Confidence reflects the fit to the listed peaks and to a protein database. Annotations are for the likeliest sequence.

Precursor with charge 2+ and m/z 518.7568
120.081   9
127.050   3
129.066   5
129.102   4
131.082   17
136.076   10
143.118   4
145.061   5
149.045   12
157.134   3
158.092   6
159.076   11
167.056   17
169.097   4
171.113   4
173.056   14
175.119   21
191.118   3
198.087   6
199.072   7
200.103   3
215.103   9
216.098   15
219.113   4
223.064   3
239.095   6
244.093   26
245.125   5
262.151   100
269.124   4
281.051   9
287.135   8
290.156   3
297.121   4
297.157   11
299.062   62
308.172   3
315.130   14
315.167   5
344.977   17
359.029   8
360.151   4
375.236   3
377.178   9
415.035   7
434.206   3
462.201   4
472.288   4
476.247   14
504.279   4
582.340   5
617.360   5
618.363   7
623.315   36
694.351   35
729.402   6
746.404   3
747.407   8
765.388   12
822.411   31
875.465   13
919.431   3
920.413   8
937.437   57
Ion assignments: {"175.119": "y1", "262.151": "y2", "377.178": "y3", "476.247": "y4", "623.315": "y5", "694.351": "y6", "765.388": "y7", "822.411": "y8", "937.437": "y9", "215.103": "b2", "158.092": "y1-NH3", "245.125": "y2-NH3", "360.151": "y3-NH3", "919.431": "y9-H2O", "920.413": "y9-NH3", "129.066": "int. GA", "145.061": "int. N[Deamidated]G-CO", "173.056": "int. N[Deamidated]G", "191.118": "int. AF-CO", "200.103": "int. GAA", "219.113": "int. AF", "244.093": "int. N[Deamidated]GA", "315.130": "int. N[Deamidated]GAA", "120.081": "imm(F)"}
Peptide: VN[Deamidated]GAAFVDSR 0.99
Molecular formula: C44H69N13O16 | Mass error: +0.5 ppm | Intensity explained: 57% | Bond coverage: 9 of 9 | Protein match: Uncharacterized protein (PTSG_10088, F2UPG3) | Organism: Salpingoeca rosetta | Precursor neutral mass: 1035.499 Da | Order not shown by the fragments: none

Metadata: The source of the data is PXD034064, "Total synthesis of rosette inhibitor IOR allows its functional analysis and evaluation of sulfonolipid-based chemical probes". Protein cleavage by trypsin.